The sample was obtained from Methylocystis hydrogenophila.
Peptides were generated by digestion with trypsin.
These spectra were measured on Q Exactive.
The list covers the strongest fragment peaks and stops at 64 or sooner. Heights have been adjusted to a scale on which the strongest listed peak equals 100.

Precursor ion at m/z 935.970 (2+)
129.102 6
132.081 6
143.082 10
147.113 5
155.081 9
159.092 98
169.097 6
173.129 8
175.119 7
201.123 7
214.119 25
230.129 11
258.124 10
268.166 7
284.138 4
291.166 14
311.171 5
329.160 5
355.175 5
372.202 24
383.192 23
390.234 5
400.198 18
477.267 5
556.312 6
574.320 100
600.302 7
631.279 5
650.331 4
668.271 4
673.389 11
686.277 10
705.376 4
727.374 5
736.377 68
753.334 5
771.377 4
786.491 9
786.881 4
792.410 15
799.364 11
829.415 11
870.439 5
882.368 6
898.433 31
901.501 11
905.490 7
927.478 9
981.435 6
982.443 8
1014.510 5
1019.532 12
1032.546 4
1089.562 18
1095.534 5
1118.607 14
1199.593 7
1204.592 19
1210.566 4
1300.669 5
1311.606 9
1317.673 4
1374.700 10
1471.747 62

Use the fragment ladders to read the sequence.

At charge 2+, a precursor m/z of 935.970 gives a neutral mass of 1869.925 Da.

y ions: C-terminus first, starting mass water plus a proton (19.018):
y1 147.113: +128.095 = K
y3 291.166: +144.053 = a mass that would fit G + S
y4 390.234: +99.068 = V
y5 477.267: +87.033 = S
y6 574.320: +97.053 = P
y7 673.389: +99.069 = V
y9 901.501: +228.112 = a mass that would fit D + L/I, or E + V, or M + P
y10 1032.546: +131.045 = M
y11 1089.562: +57.016 = G
y12 1204.592: +115.030 = D
y13 1317.673: +113.081 = L/I
y14 1374.700: +57.027 = G
y15 1471.747: +97.047 = P
Step from the last y ion to MH+: 399.19 = a gap, left open

b-ion ladder, read starting at the N-terminus, from a single proton (1.007):
b2 143.082: +142.075 = perhaps A + A
b3 214.119: +71.037 = A
b4 400.198: +186.079 = W

Together the steps give [142.075 Da]AWPGLDGM[228.112 Da]VPSV[144.053 Da]K, with each open stretch written as its mass. Each L may be isoleucine.

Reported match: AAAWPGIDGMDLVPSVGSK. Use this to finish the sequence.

142.075 = AA (calculated 142.074)
228.112 = DL (calculated 228.111)
144.053 = GS (calculated 144.053)
The whole peptide comes to 1869.929 Da, against 1869.925 measured.

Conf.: 0.99
Explained peaks: y1 = 147.11, y3 = 291.17, y4 = 390.23, y5 = 477.27, y6 = 574.32, y7 = 673.39, y9 = 901.50, y10 = 1032.55, y11 = 1089.56, y12 = 1204.59, y13 = 1317.67, y14 = 1374.70, y15 = 1471.75, y15++ = 736.38, y16++ = 829.42, b2 = 143.08, b3 = 214.12, b4 = 400.20, y1-H2O = 129.10, y6-H2O = 556.31, y13-H2O++ = 650.33, y15-H2O++ = 727.37, a4 = 372.20, PG internal = 155.08, AW-CO internal = 230.13, AW internal = 258.12, PGI internal = 268.17, WP internal = 284.14, AAW internal = 329.16, AWP internal = 355.18, PGID internal = 383.19, immonium W = 159.09